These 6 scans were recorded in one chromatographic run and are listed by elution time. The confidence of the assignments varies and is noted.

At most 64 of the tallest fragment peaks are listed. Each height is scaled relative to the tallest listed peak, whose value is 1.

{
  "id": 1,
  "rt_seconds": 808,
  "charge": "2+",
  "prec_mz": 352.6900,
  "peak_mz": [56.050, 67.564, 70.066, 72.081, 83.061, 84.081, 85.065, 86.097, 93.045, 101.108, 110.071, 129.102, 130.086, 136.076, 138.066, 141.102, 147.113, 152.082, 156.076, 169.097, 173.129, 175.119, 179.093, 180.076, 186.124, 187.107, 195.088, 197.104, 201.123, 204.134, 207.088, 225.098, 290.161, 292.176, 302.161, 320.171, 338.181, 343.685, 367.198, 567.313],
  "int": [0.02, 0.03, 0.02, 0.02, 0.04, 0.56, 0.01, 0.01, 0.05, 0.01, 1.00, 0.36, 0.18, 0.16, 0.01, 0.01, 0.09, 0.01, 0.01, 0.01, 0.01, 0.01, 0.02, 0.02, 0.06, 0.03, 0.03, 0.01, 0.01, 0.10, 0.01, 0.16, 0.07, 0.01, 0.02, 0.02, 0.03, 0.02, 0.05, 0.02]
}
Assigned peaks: nothing assigned
Putative IDs: not identified

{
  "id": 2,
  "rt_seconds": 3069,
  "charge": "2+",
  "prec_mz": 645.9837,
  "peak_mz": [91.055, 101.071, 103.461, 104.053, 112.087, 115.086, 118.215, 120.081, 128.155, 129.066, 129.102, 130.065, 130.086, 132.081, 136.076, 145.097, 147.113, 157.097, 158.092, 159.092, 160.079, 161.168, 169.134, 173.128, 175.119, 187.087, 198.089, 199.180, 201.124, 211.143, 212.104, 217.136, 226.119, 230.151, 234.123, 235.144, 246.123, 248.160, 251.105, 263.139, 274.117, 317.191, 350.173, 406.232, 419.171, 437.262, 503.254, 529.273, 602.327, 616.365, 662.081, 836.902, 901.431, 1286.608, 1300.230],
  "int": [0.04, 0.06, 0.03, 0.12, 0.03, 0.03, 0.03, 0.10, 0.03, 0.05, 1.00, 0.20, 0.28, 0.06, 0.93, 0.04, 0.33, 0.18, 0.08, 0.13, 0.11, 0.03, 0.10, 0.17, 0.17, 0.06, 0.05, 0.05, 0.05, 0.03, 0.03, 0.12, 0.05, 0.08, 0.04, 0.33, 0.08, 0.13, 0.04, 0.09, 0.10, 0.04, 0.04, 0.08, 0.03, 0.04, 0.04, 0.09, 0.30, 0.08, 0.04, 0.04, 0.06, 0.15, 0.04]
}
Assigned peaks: nothing assigned
Putative IDs: unidentified

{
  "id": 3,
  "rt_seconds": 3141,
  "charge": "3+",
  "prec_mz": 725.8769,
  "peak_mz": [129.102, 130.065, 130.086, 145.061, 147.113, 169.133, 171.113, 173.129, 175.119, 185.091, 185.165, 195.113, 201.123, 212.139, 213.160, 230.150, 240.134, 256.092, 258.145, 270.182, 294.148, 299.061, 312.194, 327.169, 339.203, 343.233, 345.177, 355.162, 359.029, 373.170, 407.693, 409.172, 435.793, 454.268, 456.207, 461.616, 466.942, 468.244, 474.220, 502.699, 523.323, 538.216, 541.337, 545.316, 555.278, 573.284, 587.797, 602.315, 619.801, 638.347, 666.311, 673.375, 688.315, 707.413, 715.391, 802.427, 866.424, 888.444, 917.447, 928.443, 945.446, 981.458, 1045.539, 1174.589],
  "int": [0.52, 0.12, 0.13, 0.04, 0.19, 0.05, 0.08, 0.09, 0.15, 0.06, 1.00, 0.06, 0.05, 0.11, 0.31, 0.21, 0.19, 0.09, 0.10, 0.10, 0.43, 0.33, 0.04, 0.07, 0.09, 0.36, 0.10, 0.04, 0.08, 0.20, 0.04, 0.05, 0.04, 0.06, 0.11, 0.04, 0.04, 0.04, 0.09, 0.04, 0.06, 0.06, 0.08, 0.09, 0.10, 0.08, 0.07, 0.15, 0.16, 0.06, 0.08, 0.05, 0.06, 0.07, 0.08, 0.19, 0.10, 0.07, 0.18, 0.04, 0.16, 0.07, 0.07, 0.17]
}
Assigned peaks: nothing assigned
Putative IDs: not identified
Seems to contain ions of: VLGSLDSIKEDM[Oxidation]K [z=2] - y(1) 147.113, b(2) 213.160, b(3) 270.182, y(2) 294.148, y(3) 409.172, y(4) 538.216, y(5) 666.311, y(7) 866.424, y(8) 981.458

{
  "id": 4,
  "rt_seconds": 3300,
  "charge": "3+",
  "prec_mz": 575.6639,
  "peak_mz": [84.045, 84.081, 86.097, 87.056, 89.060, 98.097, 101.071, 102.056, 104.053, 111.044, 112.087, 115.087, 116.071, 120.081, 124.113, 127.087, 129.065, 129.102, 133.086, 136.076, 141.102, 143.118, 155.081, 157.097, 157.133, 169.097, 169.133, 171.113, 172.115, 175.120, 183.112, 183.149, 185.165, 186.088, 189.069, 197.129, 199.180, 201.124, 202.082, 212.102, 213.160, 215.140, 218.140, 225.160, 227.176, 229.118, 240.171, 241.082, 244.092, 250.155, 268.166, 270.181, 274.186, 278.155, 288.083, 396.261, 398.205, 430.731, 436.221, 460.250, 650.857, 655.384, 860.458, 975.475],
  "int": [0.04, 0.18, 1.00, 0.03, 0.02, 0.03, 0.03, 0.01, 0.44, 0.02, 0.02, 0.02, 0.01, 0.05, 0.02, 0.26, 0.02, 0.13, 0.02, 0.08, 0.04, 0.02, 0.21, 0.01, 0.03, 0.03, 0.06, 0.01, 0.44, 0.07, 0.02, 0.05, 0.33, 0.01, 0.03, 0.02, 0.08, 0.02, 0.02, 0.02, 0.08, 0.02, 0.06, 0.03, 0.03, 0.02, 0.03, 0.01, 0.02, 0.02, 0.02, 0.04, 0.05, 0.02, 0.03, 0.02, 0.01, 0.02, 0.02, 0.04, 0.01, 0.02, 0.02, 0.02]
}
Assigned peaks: nothing assigned
Putative IDs: none found

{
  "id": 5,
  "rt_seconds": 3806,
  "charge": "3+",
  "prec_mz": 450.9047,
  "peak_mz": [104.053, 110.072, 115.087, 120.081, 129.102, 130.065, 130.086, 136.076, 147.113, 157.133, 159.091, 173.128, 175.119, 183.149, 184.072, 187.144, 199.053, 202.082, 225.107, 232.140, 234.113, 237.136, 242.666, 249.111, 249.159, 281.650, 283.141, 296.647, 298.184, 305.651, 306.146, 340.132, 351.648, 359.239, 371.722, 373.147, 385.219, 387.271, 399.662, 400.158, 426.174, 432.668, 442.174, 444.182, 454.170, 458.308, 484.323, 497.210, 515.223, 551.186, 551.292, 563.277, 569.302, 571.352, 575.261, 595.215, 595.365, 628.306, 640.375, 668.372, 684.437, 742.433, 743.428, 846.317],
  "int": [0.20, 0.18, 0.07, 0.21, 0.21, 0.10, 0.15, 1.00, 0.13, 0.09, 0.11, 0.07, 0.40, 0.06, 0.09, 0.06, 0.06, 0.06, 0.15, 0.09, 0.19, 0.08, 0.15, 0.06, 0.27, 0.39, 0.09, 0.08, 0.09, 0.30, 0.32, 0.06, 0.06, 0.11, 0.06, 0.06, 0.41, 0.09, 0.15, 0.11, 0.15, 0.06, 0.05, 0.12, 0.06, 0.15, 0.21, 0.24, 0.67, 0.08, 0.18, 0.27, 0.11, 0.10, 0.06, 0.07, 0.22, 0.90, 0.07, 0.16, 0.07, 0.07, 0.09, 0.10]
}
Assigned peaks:
y(1): 175.119
y(3): 359.239
y(4): 458.308
y(5): 595.365
y(5) 2+: 298.184
y(6): 742.433
y(6) 2+: 371.722
a(2): 249.159
internal GSG-H2O: 184.072
internal GSG: 202.082
immonium M: 104.053
immonium H: 110.072
immonium F: 120.081
immonium Y: 136.076
Putative IDs:
1. LYGSGMFHVLAR: 80%
2. other: 20%
Probably co-isolated: RIDPSVLSPLVR [z=3] - b(3) 385.219, y(3) 387.271, y(4) 484.323, b(5) 569.302, y(5) 571.352, b(6) 668.372, y(6) 684.437

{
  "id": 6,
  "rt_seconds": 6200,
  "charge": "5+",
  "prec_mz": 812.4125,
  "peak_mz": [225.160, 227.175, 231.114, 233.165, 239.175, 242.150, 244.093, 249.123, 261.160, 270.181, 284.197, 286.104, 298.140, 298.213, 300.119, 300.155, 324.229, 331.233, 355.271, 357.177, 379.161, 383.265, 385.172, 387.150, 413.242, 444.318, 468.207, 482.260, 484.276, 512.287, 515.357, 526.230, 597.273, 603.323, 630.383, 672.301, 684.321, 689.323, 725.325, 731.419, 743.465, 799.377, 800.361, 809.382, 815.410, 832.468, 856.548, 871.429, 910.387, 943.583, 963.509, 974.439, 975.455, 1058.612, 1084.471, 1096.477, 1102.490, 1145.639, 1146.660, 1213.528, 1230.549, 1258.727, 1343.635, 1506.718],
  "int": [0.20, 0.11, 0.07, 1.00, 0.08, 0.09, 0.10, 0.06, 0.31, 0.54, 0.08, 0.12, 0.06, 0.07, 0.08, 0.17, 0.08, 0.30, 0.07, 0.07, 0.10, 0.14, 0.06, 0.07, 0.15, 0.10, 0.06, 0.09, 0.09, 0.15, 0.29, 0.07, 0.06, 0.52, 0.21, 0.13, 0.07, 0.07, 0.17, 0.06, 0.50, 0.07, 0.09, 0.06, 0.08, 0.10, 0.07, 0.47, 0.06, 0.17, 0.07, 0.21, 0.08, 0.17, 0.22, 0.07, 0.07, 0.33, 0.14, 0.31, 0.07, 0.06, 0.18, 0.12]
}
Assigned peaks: nothing assigned
Putative IDs: unassigned
Seems to contain ions of: LFTSESVTEGHPDKICDQISDSILDAILAK [z=4] - b(2) 261.160, y(3) 331.233, y(4) 444.318, y(5) 515.357, y(6) 630.383, y(7) 743.465, y(8) 856.548, y(9) 943.583, y(10) 1058.612, y(11) 1145.639, y(12) 1258.727

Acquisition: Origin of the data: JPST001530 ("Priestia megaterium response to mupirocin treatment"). In terms of species, the sample is from Priestia megaterium NBRC 15308 = ATCC 14581. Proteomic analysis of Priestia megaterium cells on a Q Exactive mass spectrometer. Experimental condition: strain: NBRC 15308 (ATCC 14581). Protein digestion was performed with trypsin. Tandem mass spectra were obtained on Q Exactive.